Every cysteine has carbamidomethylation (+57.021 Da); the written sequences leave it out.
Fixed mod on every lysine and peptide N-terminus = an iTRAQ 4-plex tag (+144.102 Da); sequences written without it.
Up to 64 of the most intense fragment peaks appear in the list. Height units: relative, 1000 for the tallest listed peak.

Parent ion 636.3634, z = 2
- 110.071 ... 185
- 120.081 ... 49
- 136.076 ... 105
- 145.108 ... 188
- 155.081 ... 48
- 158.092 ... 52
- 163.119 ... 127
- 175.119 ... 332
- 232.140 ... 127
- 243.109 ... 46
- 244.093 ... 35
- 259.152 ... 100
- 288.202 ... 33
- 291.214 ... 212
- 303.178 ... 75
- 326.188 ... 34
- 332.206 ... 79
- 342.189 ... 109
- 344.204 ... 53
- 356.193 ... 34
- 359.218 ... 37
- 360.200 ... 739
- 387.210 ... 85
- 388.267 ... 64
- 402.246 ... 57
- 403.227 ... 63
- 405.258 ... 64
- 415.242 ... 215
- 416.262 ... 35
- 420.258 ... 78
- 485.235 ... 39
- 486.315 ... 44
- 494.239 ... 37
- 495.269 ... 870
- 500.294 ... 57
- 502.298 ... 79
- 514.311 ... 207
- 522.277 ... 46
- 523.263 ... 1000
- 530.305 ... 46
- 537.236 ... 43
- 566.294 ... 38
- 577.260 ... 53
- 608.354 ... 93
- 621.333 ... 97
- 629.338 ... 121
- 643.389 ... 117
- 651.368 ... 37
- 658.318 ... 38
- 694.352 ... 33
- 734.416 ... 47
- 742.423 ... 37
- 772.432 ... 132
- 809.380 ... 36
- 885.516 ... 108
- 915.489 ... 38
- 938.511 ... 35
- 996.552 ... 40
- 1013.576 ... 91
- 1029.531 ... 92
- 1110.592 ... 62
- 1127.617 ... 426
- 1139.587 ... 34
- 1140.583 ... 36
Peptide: NQLEIQNLR [0.99]
Calculated mass: 1270.7115 Da
Bond coverage: 8 of 8
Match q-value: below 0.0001
Protein match: Pyruvate dehydrogenase phosphatase regulatory subunit, mitochondrial (Pdpr, Q7TSQ8)
Order not fixed by the main ion series: none
What each peak is: y1 (175.119), y2 (288.202), y3 (402.246), y4 (530.305), y5 (643.389), y6 (772.432), y7 (885.516), y8 (1013.576), b1 (259.152), b2 (387.210), b3 (500.294), b4 (629.338), b5 (742.423), y1-NH3 (158.092), y8-NH3 (996.552), a2 (359.218), tag ion (145.108)

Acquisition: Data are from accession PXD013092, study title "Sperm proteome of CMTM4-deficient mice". Sample species: Mus musculus. Conditions of this sample: material: sperm; itraq mix: Cmtm4 knockout and wild type. The protease used was trypsin. The spectra were recorded on Q Exactive.